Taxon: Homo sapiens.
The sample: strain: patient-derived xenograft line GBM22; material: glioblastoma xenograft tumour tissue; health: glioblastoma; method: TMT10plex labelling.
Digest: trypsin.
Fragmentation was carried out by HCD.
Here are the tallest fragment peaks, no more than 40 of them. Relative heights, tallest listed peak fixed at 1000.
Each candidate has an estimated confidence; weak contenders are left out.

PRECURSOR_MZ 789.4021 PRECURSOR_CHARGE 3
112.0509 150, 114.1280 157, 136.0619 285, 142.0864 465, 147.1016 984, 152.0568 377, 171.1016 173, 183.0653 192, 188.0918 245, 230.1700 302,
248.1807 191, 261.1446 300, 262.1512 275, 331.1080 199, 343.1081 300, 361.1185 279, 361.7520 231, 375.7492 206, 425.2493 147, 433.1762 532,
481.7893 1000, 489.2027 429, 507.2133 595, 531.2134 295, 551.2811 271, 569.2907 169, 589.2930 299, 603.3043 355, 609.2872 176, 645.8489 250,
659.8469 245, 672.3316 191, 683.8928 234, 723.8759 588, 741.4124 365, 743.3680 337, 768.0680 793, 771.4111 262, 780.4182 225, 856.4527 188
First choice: [+229.1629]-K[+229.1629]YPDY[+79.9663]IQIAM[+15.9949]PTESR
How sure: 0.99
PTMs: a TMT 6/10/11-plex tag on the N-terminus, a TMT 6/10/11-plex tag on K1, phosphorylation on Y5 and oxidation on M10
Molecular formula: C97[13C]8H167N22[15N]2O33PS
Monoisotopic mass: 2365.1795 Da
Mass error: +2.1 ppm
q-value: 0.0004
Protein match: Phosphatidylcholine:ceramide cholinephosphotransferase 2 (SGMS2, Q8NHU3)
Order taken from the database: K1-Y2, P3-D4, A9-M10, P11-E13, S14-R15
What each peak is:
112.0509 150 <unassigned>, 114.1280 157 <unassigned>, 136.0619 285 <unassigned>, 142.0864 465 <unassigned>, 147.1016 984 <unassigned>, 152.0568 377 <unassigned>, 171.1016 173 <unassigned>, 183.0653 192 <unassigned>, 188.0918 245 <unassigned>, 230.1700 302 <whole tag>,
248.1807 191 <unassigned>, 261.1446 300 <unassigned>, 262.1512 275 <y2>, 331.1080 199 <unassigned>, 343.1081 300 <unassigned>, 361.1185 279 <unassigned>, 361.7520 231 <unassigned>, 375.7492 206 <b2^2>, 425.2493 147 <unassigned>, 433.1762 532 <unassigned>,
481.7893 1000 <b4^2>, 489.2027 429 <unassigned>, 507.2133 595 <unassigned>, 531.2134 295 <unassigned>, 551.2811 271 <unassigned>, 569.2907 169 <unassigned>, 589.2930 299 <y5>, 603.3043 355 <b5^2>, 609.2872 176 <unassigned>, 645.8489 250 <unassigned>,
659.8469 245 <b6^2>, 672.3316 191 <y6-CH4SO>, 683.8928 234 <unassigned>, 723.8759 588 <b7^2>, 741.4124 365 <unassigned>, 743.3680 337 <y7-CH4SO>, 768.0680 793 <parent-CH4SO^3>, 771.4111 262 <b8-H2O^2>, 780.4182 225 <b8^2>, 856.4527 188 <y8-CH4SO>